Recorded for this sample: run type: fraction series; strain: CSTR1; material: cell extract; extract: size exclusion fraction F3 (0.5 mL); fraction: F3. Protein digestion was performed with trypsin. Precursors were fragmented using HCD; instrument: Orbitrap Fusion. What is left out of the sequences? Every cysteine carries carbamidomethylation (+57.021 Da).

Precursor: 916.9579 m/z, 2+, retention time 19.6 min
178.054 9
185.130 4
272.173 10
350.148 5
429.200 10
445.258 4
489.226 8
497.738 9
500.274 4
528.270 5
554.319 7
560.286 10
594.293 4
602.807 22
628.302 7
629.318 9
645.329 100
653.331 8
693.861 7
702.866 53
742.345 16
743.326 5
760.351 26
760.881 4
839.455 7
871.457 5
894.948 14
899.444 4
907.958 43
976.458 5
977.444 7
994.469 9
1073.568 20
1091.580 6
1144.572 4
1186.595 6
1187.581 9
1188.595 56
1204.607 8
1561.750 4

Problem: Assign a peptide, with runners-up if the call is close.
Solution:
  AIEDVTPLPHN(deam)GCRPR (0.99)

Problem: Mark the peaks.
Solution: 185.130 is b2, 272.173 is y2, 350.148 is internal PHN(deam), 429.200 is b4, 445.258 is internal PLPH, 489.226 is y8-17^2, 497.738 is y8^2, 500.274 is a5, 528.270 is b5, 560.286 is internal PLPHN(deam), 594.293 is y10-17^2, 602.807 is y10^2, 628.302 is y5-17, 629.318 is b6, 645.329 is y5, 653.331 is y11^2, 693.861 is y12-18^2, 702.866 is y12^2, 743.326 is y6-17, 760.351 is y6, 839.455 is b8, 907.958 is p-18^2, 977.444 is y8-17, 994.469 is y8, 1073.568 is b10, 1187.581 is y10-17, 1188.595 is b11, 1204.607 is y10, 1561.750 is b14

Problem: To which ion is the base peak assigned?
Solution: For m/z 645.329, the assignment is y5: the last 5 residues (GCRPR), charge 1+.

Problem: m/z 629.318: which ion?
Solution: m/z 629.318 corresponds to b6, i.e. the first 6 residues (AIEDVT), charge 1+.

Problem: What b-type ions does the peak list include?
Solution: b2, b4, b5, b6, b8, b10, b11 and b14.

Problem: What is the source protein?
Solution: Small ribosomal subunit protein uS11 (rpsK, Q1Q170, Kuenenia stuttgartiensis), residues 105 to 120.